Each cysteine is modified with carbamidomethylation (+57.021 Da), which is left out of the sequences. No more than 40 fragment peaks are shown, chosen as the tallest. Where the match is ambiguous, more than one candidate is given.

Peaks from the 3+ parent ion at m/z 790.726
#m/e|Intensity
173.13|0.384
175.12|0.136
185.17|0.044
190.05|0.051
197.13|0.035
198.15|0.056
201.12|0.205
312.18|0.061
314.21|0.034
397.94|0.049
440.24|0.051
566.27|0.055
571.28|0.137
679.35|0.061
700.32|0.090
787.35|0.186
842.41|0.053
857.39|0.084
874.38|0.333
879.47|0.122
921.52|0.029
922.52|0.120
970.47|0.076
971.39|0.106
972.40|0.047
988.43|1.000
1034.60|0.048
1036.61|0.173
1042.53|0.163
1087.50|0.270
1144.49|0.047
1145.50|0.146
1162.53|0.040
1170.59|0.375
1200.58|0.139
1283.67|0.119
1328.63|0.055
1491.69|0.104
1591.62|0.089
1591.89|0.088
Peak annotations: y1 = 175.12 | y2 = 312.18 | y3 = 440.24 | y4 = 571.28 | y5 = 700.32 | y6 = 787.35 | y7 = 874.38 | y8 = 988.43 | y9 = 1087.50 | y10 = 1200.58 | y11 = 1328.63 | y12 = 1491.69 | b2 = 201.12 | b3 = 314.21 | b8 = 879.47 | b9 = 1042.53 | b10 = 1170.59 | b11 = 1283.67 | a2 = 173.13
Best hit: SLLNNSHLYQLVNSSEMQHR, very strong
Elemental formula: C100H160N32O33S
Calculated mass: 2369.1546 Da
Bond coverage: 14 of 19
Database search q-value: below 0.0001
Protein: Dihydrolipoyl dehydrogenase (G4VCN8)
Protein positions: 78-97
Organism: Schistosoma mansoni
Precursor neutral mass: 2369.156 Da
Order taken from the database: S1-L2, N4-L8

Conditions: Sample species: Schistosoma mansoni. The sample: material: esophageal fragment; time: adult, 45 days after mouse infection. Digested with trypsin.